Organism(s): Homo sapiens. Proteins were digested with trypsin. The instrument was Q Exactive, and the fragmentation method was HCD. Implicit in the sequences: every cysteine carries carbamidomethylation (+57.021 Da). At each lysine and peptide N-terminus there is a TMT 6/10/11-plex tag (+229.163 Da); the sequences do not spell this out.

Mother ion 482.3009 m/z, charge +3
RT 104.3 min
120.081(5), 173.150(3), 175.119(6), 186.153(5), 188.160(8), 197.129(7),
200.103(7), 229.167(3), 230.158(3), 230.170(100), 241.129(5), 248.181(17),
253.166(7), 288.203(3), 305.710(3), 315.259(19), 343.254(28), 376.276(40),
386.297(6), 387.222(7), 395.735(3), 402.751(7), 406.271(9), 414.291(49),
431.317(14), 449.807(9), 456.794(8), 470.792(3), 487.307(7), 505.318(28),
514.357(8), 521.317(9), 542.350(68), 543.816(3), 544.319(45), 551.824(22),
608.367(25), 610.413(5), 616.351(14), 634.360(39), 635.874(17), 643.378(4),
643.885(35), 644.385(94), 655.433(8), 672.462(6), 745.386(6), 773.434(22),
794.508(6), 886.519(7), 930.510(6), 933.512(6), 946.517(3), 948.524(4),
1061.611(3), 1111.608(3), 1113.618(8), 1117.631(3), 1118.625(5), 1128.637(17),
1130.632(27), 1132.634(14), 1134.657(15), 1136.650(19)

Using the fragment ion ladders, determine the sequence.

The precursor m/z of 482.3009 at charge 3+ translates to a neutral mass of 1443.881 Da.

Stepping through the y ions from the C-terminus, beginning from water plus a proton (19.018):
y1 376.276: +357.258 = K(+229.16)
y2 505.318: +129.042 = E
y3 634.360: +129.042 = E
Delta mass, final y ion to intact peptide (MH+): 810.53 = residues not identified by this step

b series, reading in from the N-terminus, initial value a proton (1.007):
b1 343.254: +342.247 = L/I with the terminal +229.16
b2 414.291: +71.037 = A
b3 542.350: +128.059 = Q
b4 655.433: +113.083 = L/I

The complement of y 634.360 lies 156.10 from b 655.433: R

With a calculated mass of 1443.882 Da, LAQIREEK is the matched peptide. Caveat: nothing in these steps tells L from I.

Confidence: 99%
Peak identities: 200.10 [internal AQ], 230.17 [tag ion], 253.17 [y2(2+)], 315.26 [a1], 343.25 [b1], 376.28 [y1], 386.30 [a2], 387.22 [y4-NH3(2+)], 395.74 [y4(2+)], 406.27 [b5(2+)], 414.29 [b2], 470.79 [b6(2+)], 487.31 [y2-H2O], 505.32 [y2], 514.36 [a3], 542.35 [b3], 551.82 [y7(2+)], 616.35 [y3-H2O], 634.36 [y3], 655.43 [b4], 773.43 [y4-NH3], 794.51 [b5-NH3], 886.52 [y5-NH3]